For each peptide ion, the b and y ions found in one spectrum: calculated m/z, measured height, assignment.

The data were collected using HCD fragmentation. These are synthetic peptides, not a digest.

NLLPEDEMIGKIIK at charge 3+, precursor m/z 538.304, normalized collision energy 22
147.113	1	y1
228.134	20	b2
260.197	1	y2
341.218	16	b3
373.281	1	y3
401.765	1	y7^2
466.286	1	y8^2
558.397	1	y5
588.321	1	y10^2
636.847	100	y11^2
671.481	1	y6
682.341	1	b6
693.389	77	y12^2
733.900	1	b13^2
749.931	3	y13^2
802.522	1	y7
931.565	1	y8
1046.591	1	y9

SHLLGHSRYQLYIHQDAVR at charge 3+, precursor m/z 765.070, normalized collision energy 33
175.119	20	y1
225.098	79	b2
338.182	46	b3
345.224	13	y3
451.266	6	b4
588.310	9	y5
590.305	7	b10^2
646.847	7	b11^2
725.369	19	y6
728.378	13	b12^2
781.415	6	y12^2
824.931	7	y13^2
838.453	11	y7
893.461	20	y14^2
921.972	71	y15^2
978.514	70	y16^2
1035.056	100	y17^2

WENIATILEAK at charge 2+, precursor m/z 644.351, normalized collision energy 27
147.113	54	y1
218.150	24	y2
316.129	67	b2
347.193	14	y3
430.172	47	b3
460.277	17	y4
543.256	11	b4
674.408	32	y6
745.445	100	y7
858.529	30	y8
972.572	100	y9
1101.615	37	y10
1141.589	22	b10

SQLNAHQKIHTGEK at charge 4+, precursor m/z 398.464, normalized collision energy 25
147.113	10	y1
216.098	23	b2
217.616	1	y4^2
276.155	1	y2
286.145	5	y5^2
326.164	1	b6^2
329.182	1	b3
333.177	3	y3
342.687	3	y6^2
359.865	2	y9^3
383.544	5	y10^3
406.735	2	y7^2
420.227	1	b11^3
421.558	18	y11^3
434.225	10	y4
454.241	3	b8^2
459.253	100	y12^3
470.764	4	y8^2
482.248	1	b13^3
501.939	3	y13^3
539.294	17	y9^2
571.283	9	y5
574.812	17	y10^2
579.312	1	b10^2
631.834	21	y11^2
658.347	1	b12^2
684.367	2	y6
688.376	1	y12^2
812.462	2	y7
940.521	2	y8

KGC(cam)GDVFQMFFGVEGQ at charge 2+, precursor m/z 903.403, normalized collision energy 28
147.076	100	y1
186.124	13	b2
204.098	92	y2
333.140	85	y3
346.154	3	b3
432.209	16	y4
446.703	9	b8^2
489.230	51	y5
512.223	16	b9^2
518.203	13	b5
585.757	30	b10^2
617.271	38	b6
636.299	63	y6
659.291	20	b11^2
687.802	61	b12^2
737.336	19	b13^2
764.340	39	b7
783.367	33	y7
801.858	13	b14^2
892.398	50	b8
914.408	13	y8
1023.439	74	b9
1042.466	10	y9
1170.507	81	b10
1317.575	56	b11
1374.597	31	b12
1473.665	39	b13
1602.708	6	b14

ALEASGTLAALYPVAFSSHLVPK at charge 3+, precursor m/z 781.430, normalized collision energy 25
147.113	7	y1
185.128	100	b2
244.166	75	y2
314.171	68	b3
343.234	9	y3
385.208	37	b4
472.240	20	b5
529.262	6	b6
591.338	53	y11^2
630.309	16	b7
672.869	30	y12^2
729.411	14	y13^2
743.393	14	b8
764.930	45	y14^2
767.441	11	y7
800.448	62	y15^2
814.430	16	b9
856.990	29	y16^2
885.468	11	b10
907.514	24	y17^2
914.509	17	y8
936.025	56	y18^2
943.986	5	b19^2
979.541	80	y19^2
985.547	16	y9
998.552	11	b11
1015.060	50	y20^2
1079.581	35	y21^2
1084.615	6	y10
1181.668	91	y11
1344.731	30	y12
1457.815	11	y13
1528.852	5	y14

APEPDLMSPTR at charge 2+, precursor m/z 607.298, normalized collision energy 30
169.097	28	b2
175.119	3	y1
276.167	1	y2
298.140	22	b3
373.219	7	y3
395.193	1	b4
458.731	31	y8^2
460.251	18	y4
510.219	1	b5
523.253	1	y9^2
571.779	15	y10^2
591.292	15	y5
623.304	1	b6
704.376	16	y6
754.344	1	b7
819.403	8	y7
841.376	1	b8
916.456	100	y8
1045.498	21	y9
1142.551	1	y10

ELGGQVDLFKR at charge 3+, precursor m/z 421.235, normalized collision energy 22
175.119	1	y1
225.645	1	y3^2
243.134	2	b2
282.187	2	y4^2
303.214	1	y2
339.700	5	y5^2
389.235	16	y6^2
450.282	2	y3
453.264	8	y7^2
481.775	12	y8^2
485.235	1	b5
510.285	100	y9^2
563.366	2	y4
566.827	2	y10^2
678.393	3	y5
699.331	1	b7
777.462	2	y6

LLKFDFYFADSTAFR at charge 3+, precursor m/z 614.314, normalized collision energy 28
175.119	20	y1
227.175	12	b2
291.156	2	y5^2
322.187	10	y2
348.669	1	y6^2
355.270	2	b3
384.188	2	y7^2
393.224	23	y3
457.722	14	y8^2
464.252	8	b7^2
494.272	26	y4
502.339	3	b4
537.787	8	b8^2
539.254	6	y9^2
581.304	54	y5
617.366	6	b5
630.819	2	b10^2
674.335	3	b11^2
696.331	100	y6
764.434	35	b6
767.368	88	y7
807.883	10	y13^2
864.425	3	y14^2
914.437	28	y8
927.497	53	b7
1074.566	12	b8
1145.603	2	b9

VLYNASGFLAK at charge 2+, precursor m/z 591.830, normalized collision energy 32
147.113	15	y1
213.160	49	b2
218.150	12	y2
331.234	13	y3
376.223	4	b3
478.302	6	y4
490.266	1	b4
535.324	18	y5
561.303	1	b5
622.356	37	y6
693.393	43	y7
807.436	62	y8
970.499	100	y9
1083.583	11	y10

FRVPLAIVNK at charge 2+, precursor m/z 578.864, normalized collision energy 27
147.113	25	y1
261.156	64	y2
304.177	5	b2
342.713	4	b6^2
360.224	32	y3
399.255	13	b7^2
403.245	6	b3
448.789	8	b8^2
473.308	6	y4
505.811	2	b9^2
544.345	5	y5
613.382	7	b5
684.419	37	b6
754.482	8	y7
797.503	93	b7
853.551	10	y8
896.572	100	b8
1010.615	32	b9

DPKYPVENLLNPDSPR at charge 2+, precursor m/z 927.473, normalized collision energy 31
175.119	3	y1
213.087	11	b2
272.172	5	y2
341.182	21	b3
359.204	31	y3
474.231	1	y4
504.245	35	b4
571.283	20	y5
601.298	1	b5
675.854	6	y12^2
685.326	11	y6
700.366	1	b6
748.375	1	b13^2
757.386	10	y13^2
798.410	10	y7
821.433	4	y14^2
829.409	1	b7
869.960	21	y15^2
911.495	4	y8
1025.537	11	y9
1154.580	9	y10
1169.620	2	b10
1253.648	6	y11
1283.663	1	b11
1350.701	100	y12
1380.716	2	b12
1495.743	1	b13
1513.765	17	y13
1641.859	1	y14

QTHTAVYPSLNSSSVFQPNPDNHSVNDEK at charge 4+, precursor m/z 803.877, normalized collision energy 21
147.113	3	y1
606.804	16	b11^2
638.326	19	b6
650.320	25	b12^2
683.305	61	y12^2
737.352	16	b14^2
747.334	16	y13^2
786.886	6	b15^2
801.389	42	b7
804.707	48	y22^3
820.869	100	y14^2
859.061	17	y23^3
860.420	8	b16^2
870.403	38	y15^2
870.405	38	b24^3
913.919	59	y16^2
924.450	7	b17^2
957.435	66	y17^2
985.474	6	b9
1000.951	46	y18^2
1057.972	74	y19^2
1098.558	7	b10
1114.514	5	y20^2
1365.603	6	y12